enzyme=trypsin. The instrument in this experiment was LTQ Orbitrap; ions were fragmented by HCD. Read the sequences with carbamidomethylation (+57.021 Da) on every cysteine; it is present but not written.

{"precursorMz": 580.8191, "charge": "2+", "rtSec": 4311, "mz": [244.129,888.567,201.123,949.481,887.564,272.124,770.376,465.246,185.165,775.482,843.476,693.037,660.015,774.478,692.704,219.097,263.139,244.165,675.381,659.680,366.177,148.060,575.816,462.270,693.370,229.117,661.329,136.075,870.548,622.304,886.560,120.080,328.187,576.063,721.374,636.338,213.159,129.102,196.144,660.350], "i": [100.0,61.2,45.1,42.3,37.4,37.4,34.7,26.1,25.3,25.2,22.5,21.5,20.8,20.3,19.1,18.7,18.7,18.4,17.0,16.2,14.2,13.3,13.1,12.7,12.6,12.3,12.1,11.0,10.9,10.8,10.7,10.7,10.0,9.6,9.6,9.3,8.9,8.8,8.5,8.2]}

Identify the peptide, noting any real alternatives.
- DLHVPIPAVAE: confident

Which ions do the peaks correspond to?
[(201.12, "a2+"), (465.25, "b4+"), (843.48, "b8+"), (219.10, "y2+"), (675.38, "b6+"), (366.18, "b3+"), (148.06, "y1+"), (229.12, "b2+")]

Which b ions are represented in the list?
b2, b3, b4, b6 and b8.